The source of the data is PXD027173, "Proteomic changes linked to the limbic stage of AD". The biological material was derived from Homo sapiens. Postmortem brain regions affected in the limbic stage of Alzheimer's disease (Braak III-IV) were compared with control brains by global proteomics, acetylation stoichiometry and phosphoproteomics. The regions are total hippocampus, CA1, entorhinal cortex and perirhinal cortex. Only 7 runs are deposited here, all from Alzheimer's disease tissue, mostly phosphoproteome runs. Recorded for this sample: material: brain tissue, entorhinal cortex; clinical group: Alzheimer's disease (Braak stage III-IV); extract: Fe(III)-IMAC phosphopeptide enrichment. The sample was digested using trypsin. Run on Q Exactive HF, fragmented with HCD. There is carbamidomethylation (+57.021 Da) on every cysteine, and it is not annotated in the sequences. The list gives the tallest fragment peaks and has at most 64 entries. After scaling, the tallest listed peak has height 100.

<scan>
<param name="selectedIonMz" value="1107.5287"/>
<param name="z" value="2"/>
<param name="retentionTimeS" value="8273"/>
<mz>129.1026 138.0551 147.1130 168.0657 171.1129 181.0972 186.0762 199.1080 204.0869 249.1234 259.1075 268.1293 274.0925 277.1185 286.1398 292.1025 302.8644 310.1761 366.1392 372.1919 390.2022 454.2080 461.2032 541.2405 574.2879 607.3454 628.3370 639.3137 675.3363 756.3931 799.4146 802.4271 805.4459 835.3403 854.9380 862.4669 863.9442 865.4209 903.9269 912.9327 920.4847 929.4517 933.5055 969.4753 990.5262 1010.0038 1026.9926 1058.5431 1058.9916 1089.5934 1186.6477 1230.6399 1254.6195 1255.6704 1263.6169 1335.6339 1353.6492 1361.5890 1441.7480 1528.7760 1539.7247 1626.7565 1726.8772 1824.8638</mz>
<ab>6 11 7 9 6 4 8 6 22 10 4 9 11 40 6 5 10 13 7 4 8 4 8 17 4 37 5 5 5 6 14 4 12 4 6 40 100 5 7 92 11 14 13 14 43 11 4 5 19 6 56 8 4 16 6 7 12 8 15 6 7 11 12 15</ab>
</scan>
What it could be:
1) EFLPTSWS(+79.97)PVGAGPTPSLYK 99%
Formula: C101H149N22O32P | Intensity explained: 75% | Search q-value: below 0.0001 | From protein: RNA polymerase II-associated protein 1 (RPAP1, Q9BWH6) | Location: 596-615 | Neutral mass: 2213.043 Da | Order taken from the database: E1-F2, P4-T5, P14-T15, P16-L18
Ions assigned: y1 147.11; y2 310.18; y5 607.35; y7 805.45; y8 862.47; y9 933.51; y10 990.53; y11 1089.59; y12 1186.65; y13 1353.65; y14 1539.72; y15 1626.76; y17 1824.86; y17^2 912.93; y18^2 969.48; b2 277.12; b3 390.20; b6 675.34; y1-18 129.10; y13-98 1255.67; y13-18 1335.63; y13-98^2 628.34; y14-98 1441.75; y15-98 1528.78; y17-98 1726.88; y17-98^2 863.94; y17-18^2 903.93; y18-98^2 920.48; b2-18 259.11; b3-18 372.19; b12-98 1254.62; a2 249.12; p-98^2 1058.54; int PT-28 171.11; int PT-18 181.10; int PT 199.11; int PTS-18 268.13; int PTS 286.14